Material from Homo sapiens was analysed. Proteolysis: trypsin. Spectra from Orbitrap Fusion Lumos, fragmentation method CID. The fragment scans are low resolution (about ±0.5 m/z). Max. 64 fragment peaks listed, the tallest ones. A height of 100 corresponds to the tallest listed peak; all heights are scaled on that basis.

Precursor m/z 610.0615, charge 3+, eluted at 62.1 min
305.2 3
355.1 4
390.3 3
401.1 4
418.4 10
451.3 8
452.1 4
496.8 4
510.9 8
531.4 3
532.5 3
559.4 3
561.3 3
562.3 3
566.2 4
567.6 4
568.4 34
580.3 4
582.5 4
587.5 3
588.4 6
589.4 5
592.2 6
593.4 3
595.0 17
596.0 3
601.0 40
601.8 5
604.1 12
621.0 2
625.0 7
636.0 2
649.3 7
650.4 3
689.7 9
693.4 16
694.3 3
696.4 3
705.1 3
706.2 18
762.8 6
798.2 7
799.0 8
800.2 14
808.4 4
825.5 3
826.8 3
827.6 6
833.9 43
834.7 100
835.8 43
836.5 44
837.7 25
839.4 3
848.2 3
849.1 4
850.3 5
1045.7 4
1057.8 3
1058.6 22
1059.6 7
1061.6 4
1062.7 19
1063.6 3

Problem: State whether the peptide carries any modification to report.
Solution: Yes. Reportable: a TMTpro tag on the N-terminus, a TMTpro tag on K4 and a TMTpro tag on K8.

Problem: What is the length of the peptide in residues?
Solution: A total of 8 residues.

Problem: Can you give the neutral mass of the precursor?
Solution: 1827.163 Da = 3 × (m/z − 1.00728).

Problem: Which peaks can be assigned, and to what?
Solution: 451.3 y1+ +K(tmtpro), 580.3 y2+ +E, 693.4 y3+ +L, 808.4 y4+ +D, 621.0 y5++ +K(tmtpro), 706.2 y7++ +LG, 418.4 b1+ +(tmtpro)-I, 531.4 b2+ +L, 588.4 b3+ +G, 510.9 b4++ +K(tmtpro), 568.4 b5++ +D, 625.0 b6++ +L, 689.7 b7++ +E, 390.3 a1+, 604.1 p-H2O+++, 694.3 y3+ isotope

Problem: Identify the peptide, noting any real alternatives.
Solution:
1. (tmtpro)-ILGK(tmtpro)DLEK(tmtpro) (confidence 99%)

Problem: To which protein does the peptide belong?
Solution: Eukaryotic translation initiation factor 5B (EIF5B, O60841), residues 933 to 940.